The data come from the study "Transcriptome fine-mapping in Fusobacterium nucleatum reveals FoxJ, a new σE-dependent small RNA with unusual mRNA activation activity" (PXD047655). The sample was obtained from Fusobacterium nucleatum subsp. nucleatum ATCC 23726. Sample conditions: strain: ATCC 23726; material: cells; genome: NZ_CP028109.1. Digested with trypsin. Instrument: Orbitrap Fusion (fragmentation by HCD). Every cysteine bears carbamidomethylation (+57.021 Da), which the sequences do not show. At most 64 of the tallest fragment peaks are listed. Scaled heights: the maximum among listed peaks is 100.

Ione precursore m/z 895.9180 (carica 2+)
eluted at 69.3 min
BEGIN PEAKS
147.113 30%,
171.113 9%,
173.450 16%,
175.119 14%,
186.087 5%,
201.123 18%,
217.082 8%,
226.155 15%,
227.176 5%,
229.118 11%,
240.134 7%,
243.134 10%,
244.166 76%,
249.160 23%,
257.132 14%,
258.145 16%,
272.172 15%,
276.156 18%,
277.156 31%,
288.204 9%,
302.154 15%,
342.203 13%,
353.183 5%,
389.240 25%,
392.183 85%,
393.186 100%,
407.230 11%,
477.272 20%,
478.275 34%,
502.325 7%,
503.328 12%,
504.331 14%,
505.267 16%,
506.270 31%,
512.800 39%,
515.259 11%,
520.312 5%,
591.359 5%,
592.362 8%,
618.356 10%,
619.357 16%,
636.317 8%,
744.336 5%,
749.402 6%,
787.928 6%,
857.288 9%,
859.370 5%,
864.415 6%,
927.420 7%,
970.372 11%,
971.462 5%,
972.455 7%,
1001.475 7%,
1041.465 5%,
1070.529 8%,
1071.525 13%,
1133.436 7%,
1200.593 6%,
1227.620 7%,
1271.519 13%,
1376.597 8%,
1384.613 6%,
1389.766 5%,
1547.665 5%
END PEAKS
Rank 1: GLMLGSCAHNN(+0.98)DIYPK
Match confidence: 0.75
Not ruled out: GLMLGSCAHN(+0.98)NDIYPK (confidence 0.15)
Positional isomers that this scan does not fully resolve.
Protein: Metallo-beta-lactamase domain protein (fprA, D5RFV7)
Location: 307-322
Taxon: Fusobacterium nucleatum
Ions assigned, assuming the first: [(147.11, "y1"), (244.17, "y2"), (407.23, "y3"), (520.31, "y4"), (864.42, "y7"), (1001.48, "y8"), (1376.60, "y12"), (171.11, "b2"), (302.15, "b3"), (927.42, "b9"), (1041.47, "b10"), (1271.52, "b12"), (1384.61, "b13"), (1547.67, "b14"), (226.16, "y2-H2O"), (240.13, "int(LGS-H2O)"), (258.15, "int(LGS)"), (392.18, "int(DIY)")]